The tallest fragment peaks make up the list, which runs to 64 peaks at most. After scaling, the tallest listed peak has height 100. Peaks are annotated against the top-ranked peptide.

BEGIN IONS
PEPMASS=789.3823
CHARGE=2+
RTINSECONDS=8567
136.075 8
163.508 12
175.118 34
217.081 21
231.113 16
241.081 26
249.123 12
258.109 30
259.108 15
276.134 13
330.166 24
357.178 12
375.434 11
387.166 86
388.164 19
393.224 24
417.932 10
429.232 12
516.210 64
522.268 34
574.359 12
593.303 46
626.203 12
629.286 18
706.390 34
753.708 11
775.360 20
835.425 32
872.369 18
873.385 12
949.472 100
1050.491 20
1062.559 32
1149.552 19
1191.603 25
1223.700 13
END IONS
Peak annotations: 175.118 y1 +R, 393.224 y3 +FA, 522.268 y4 +E, 593.303 y5 +A, 706.390 y6 +L, 835.425 y7 +E, 949.472 y8 +N, 1062.559 y9 +L, 1191.603 y10 +E, 259.108 b2 +[-17.0265]-QF, 387.166 b3 +Q, 516.210 b4 +E, 629.286 b5 +L, 872.369 b7 +NE, 231.113 a2, 258.109 QE internal, 276.134 FQ internal, 357.178 ELN internal
Best hit: [-17.0265]-QFQELNELAEFAR
P(correct): 0.99
Elemental formula: C71H104N18O23; Calculated monoisotopic mass: 1576.7522 Da; Error: -1.3 ppm; Bonds covered: 10 of 12; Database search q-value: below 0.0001; Source protein: Calcium release-activated calcium channel protein 1 (ORAI1, Q96D31); Protein positions: 269-281; Species: Homo sapiens; Neutral mass: 1576.750 Da; Residues the ladder does not order: Q1-F2, F11-A12

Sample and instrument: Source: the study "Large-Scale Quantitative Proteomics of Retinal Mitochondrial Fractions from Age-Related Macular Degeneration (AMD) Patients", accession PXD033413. The sample was taken from Homo sapiens. The sample: material: retinal pigment epithelium, organelle-enriched fraction; clinical group: early AMD (Minnesota Grading System stage 2). Digestion: trypsin. Instrument: Orbitrap Fusion Lumos.